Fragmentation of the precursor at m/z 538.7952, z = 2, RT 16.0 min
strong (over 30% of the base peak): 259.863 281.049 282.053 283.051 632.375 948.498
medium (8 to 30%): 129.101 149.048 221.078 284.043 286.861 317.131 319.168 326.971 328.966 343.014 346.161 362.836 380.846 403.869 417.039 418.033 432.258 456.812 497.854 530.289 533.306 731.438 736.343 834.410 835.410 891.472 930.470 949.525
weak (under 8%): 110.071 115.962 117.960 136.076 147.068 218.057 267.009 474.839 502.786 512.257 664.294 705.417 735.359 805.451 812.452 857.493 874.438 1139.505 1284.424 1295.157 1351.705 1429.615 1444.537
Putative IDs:
* KGC[Carbamidomethyl]VVTISGR, 0.99
Formula: C44H81N15O14S
Calculated monoisotopic mass: 1075.5808 Da
Share of listed intensity explained: 31%
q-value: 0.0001
Protein: Cytosolic acyl coenzyme A thioester hydrolase (ACOT7, U3KNW1)
Position in protein: 279-288
Measured neutral mass: 1075.576 Da
Fragment assignments: 317.131 is int(GC[Carbamidomethyl]V); 319.168 is y3; 346.161 is b3; 432.258 is y4; 530.289 is p-NH3^2; 533.306 is y5; 632.375 is y6; 731.438 is y7; 874.438 is y8-NH3; 891.472 is y8; 948.498 is y9

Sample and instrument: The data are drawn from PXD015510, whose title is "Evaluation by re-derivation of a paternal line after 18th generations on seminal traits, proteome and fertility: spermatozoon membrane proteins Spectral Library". The sample was obtained from Oryctolagus cuniculus cuniculus. Sample details: strain: paternal line R; material: spermatozoa. The digest was prepared with trypsin. The instrument used was TripleTOF 5600.